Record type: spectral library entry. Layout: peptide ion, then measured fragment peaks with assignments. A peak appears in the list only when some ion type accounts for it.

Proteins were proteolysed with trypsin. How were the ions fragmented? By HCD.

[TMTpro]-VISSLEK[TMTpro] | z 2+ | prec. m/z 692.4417
  (404.283, 1000) b1
  (676.427, 932) y3-NH3
  (451.320, 898) y1
  (305.215, 696) tag ion
  (376.288, 408) a1
  (517.368, 342) b2
  (580.363, 248) y2
  (868.515, 244) y5 isotope
  (867.512, 230) y5
  (980.596, 191) y6
  (604.400, 181) b3
  (933.559, 151) b6
  (781.482, 128) y4 isotope
  (780.480, 127) y4
  (804.516, 108) b5
  (673.422, 81) b4-H2O
  (102.055, 74) imm. E
Est. probability: 95%

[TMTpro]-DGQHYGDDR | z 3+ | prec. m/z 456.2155
  (110.072, 1000) imm. H
  (290.146, 528) y2
  (605.322, 388) b3
  (625.258, 343) y5
  (175.119, 330) y1
  (462.195, 195) y4
  (577.327, 163) a3
  (477.263, 129) b2
  (420.242, 127) b1
  (136.076, 119) imm. Y
  (762.317, 82) y6
  (273.120, 60) y2-NH3
  (158.093, 54) y1-NH3
  (381.662, 52) y6(2+)
  (273.135, 52) int HY-CO
  (301.130, 45) int HY
  (371.694, 35) b4(2+)
  (112.087, 35) imm. R-NH3
  (608.231, 30) y5-NH3
  (947.398, 28) y8
  (445.168, 27) y4-NH3
  (473.178, 26) int HYGD
  (101.071, 21) imm. Q
  (405.173, 19) y3
  (305.215, 18) tag ion
  (451.146, 17) int YGDD
  (336.119, 17) int YGD
  (363.180, 16) b4-NH3(2+)
  (323.147, 16) int GQH
  (714.386, 15) a4
  (742.382, 15) b4
  (388.147, 14) y3-NH3
  (221.092, 12) int YG
  (173.056, 12) int GD
Est. probability: 99%

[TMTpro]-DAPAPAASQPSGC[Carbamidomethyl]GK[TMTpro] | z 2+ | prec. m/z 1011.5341
  (909.479, 1000) y6
  (420.242, 671) b1
  (659.369, 488) b4
  (491.279, 481) b2
  (1363.697, 278) y11
  (1113.587, 182) b9
  (631.374, 179) a4
  (508.342, 156) y2
  (1124.569, 152) y8
  (827.459, 152) b6
  (725.394, 141) y4
  (898.496, 126) b7
  (588.331, 119) b3
  (1531.787, 109) y13
  (463.284, 108) a2
  (1195.607, 104) y9
  (451.320, 93) y1
  (985.528, 92) b8
  (305.215, 92) tag ion
  (1020.512, 84) y7-NH3
  (668.372, 82) y3
  (1602.825, 79) y14
  (1095.578, 75) b9-H2O
  (812.426, 61) y5
  (240.134, 59) int APA
  (1037.539, 55) y7
  (799.464, 52) a6
  (455.222, 49) int PAASQ
  (1085.592, 43) a9
  (169.097, 41) int AP
  (682.352, 40) y11(2+)
  (967.523, 39) b8-H2O
  (1019.527, 38) y7-H2O
  (408.224, 37) int PAPAA
  (891.471, 34) y6-H2O
  (1434.739, 30) y12
  (1266.645, 30) y10
  (337.187, 27) int APAP
  (1346.676, 26) y11-NH3
  (870.502, 24) a7
  (327.167, 23) int PAAS
Est. probability: 99%

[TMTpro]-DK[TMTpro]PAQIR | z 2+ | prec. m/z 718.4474
  (1016.654, 1000) y6
  (508.831, 642) y6(2+)
  (175.119, 380) y1
  (709.935, 360) p-NH3(2+)
  (420.242, 342) b1
  (584.352, 336) y5
  (574.850, 127) b5(2+)
  (305.215, 112) tag ion
  (999.628, 99) y6-NH3
  (852.545, 82) b2
  (1148.693, 73) b5
  (288.203, 69) y2
  (709.443, 57) p-H2O(2+)
  (631.394, 48) b6(2+)
  (297.156, 48) int PAQ
  (567.328, 45) y5-NH3
  (416.262, 44) y3
  (729.458, 39) int K[TMTpro]PAQ
  (510.821, 38) b4(2+)
Est. probability: 95%

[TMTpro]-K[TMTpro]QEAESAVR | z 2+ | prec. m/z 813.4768
  (175.119, 1000) y1
  (432.257, 938) y4
  (632.336, 682) y6
  (804.965, 645) p-NH3(2+)
  (676.888, 298) b7(2+)
  (737.517, 275) b1
  (1194.697, 254) b5
  (889.438, 232) y8
  (804.472, 217) p-H2O(2+)
  (726.422, 211) b8(2+)
  (994.618, 199) b3
  (305.215, 172) tag ion
  (641.370, 166) b6(2+)
  (761.380, 145) y7
  (1352.766, 127) b7
  (597.854, 127) b5(2+)
  (667.883, 115) b7-H2O(2+)
  (345.225, 109) y3
  (865.575, 91) b2
  (533.331, 91) b4(2+)
  (561.300, 89) y5
  (1281.736, 78) b6
  (1065.659, 74) b4
  (158.092, 71) y1-NH3
  (257.161, 68) y2-NH3
  (112.087, 65) imm. R-NH3
Est. probability: 99%

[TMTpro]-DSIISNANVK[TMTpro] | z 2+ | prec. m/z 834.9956
  (451.321, 1000) y1
  (620.358, 856) b3
  (733.442, 639) b4
  (420.242, 569) b1
  (507.274, 507) b2
  (936.544, 490) y6
  (305.215, 481) tag ion
  (1119.599, 354) b8
  (664.432, 324) y3
  (1005.555, 312) b7
  (592.364, 311) a3
  (550.389, 284) y2
  (934.518, 280) b6
  (1049.628, 246) y7
  (735.469, 237) y4
  (1218.666, 234) b9
  (820.473, 213) b5
  (849.512, 195) y5
  (826.480, 178) p-NH3(2+)
  (1249.747, 161) y9
  (602.348, 103) b3-H2O
  (802.465, 94) b5-H2O
  (825.991, 93) p-H2O(2+)
  (705.448, 92) a4
  (916.507, 76) b6-H2O
  (479.279, 72) a2
  (919.520, 60) y6-NH3
Est. probability: 99%